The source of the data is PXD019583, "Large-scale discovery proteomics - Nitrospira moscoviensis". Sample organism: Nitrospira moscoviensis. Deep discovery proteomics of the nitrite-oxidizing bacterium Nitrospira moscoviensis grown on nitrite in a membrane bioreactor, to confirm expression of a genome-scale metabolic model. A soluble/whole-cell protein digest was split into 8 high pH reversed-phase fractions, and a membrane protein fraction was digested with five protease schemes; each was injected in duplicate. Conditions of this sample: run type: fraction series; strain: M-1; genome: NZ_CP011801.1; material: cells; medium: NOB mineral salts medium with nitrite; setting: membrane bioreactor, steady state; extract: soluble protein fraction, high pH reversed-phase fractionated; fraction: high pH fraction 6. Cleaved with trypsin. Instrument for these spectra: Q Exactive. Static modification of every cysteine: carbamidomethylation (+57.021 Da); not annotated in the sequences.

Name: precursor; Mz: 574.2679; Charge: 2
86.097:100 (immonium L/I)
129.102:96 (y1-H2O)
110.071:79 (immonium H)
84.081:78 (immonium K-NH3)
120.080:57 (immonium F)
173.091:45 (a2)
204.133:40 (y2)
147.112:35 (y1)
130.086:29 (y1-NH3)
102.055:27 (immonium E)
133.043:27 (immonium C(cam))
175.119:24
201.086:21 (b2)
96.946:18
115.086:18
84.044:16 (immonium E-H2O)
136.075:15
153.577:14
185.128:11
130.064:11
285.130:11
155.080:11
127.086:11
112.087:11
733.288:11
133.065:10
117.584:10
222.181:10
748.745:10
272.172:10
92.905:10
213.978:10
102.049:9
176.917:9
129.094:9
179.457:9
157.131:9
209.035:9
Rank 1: AECFHWLGK (prob. 90%)
Molecular formula: C53H74N14O13S; Calculated mass: 1146.5280 Da; Mass error: -5.9 ppm; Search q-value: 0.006; Protein match: Polymerase nucleotidyl transferase domain-containing protein (NITMOv2_1696, A0A0K2GAX1); Residues: 163-171; Organism: Nitrospira moscoviensis; Measured neutral mass: 1146.521 Da; Residues the ladder does not order: A1-E2, C3-L7